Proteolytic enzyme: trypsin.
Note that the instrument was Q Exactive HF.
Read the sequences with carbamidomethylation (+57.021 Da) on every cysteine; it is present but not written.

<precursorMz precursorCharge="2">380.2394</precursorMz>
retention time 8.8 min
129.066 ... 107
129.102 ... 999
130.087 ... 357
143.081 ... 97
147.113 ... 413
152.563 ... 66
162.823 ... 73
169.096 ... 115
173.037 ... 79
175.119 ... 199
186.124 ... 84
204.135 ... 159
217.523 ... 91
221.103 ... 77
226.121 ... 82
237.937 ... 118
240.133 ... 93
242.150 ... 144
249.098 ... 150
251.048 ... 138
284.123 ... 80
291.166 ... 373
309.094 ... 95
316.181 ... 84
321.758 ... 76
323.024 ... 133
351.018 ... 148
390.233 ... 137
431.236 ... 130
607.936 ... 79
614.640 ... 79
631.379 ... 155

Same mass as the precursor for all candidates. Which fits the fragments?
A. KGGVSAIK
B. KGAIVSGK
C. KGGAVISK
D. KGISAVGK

Final answer: B, KGAIVSGK. Matches among the b and y ions: 3 for A, 6 for B, 3 for C and 4 for D.

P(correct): 99%
Annotation: y1-H2O at 129.102, y1-NH3 at 130.087, y1 at 147.113, b2-NH3 at 169.096, b2 at 186.124, y2 at 204.135, b3-NH3 at 240.133, GAI internal at 242.150, y3 at 291.166, y4 at 390.233, y7 at 631.379